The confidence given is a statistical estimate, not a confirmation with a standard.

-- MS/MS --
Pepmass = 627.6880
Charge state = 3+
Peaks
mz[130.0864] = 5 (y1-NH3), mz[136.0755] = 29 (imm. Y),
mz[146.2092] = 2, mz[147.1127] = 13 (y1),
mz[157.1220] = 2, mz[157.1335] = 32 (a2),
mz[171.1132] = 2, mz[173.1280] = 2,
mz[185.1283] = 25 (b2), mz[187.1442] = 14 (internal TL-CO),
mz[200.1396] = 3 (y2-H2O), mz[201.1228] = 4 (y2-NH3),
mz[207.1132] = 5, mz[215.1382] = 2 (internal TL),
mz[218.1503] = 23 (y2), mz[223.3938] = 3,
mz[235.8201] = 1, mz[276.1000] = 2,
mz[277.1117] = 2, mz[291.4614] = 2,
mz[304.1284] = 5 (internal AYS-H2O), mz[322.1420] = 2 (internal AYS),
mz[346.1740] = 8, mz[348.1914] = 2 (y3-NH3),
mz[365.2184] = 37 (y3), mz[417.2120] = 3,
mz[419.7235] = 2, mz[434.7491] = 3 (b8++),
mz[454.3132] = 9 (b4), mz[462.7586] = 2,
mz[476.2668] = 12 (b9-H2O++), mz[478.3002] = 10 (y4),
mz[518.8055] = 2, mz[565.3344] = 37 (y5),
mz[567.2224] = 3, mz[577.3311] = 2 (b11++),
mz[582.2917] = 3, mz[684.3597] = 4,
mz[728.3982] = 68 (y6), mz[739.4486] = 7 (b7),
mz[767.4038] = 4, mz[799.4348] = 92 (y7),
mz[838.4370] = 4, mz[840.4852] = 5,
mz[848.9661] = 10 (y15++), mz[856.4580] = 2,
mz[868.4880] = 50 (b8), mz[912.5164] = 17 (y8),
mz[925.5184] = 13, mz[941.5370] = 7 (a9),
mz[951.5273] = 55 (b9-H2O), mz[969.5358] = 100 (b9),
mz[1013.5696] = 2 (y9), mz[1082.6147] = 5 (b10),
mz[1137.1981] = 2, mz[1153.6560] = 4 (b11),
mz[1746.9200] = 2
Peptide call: LALRPTSETLAYSIFAK
Assignment confidence: 0.99
Calculated mass: 1880.0407 Da
Intensity explained: 90%
Bond coverage: 12 of 16
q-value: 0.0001
Protein match: Proline--tRNA ligase (proS, A0A060HMU1)
Protein's organism: Nitrososphaera viennensis

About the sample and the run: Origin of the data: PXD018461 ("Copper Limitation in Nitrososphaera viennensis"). Material from Nitrososphaera viennensis EN76 was analysed. Conditions of this sample: strain: EN76; material: cells; treatment: copper limitation (TETA chelator); time: 13 days; extract: TRIzol protein extract. The digest was prepared with trypsin. These spectra were measured on Q Exactive Plus. Fragments with a clear isotope pattern were recalculated as singly charged ions.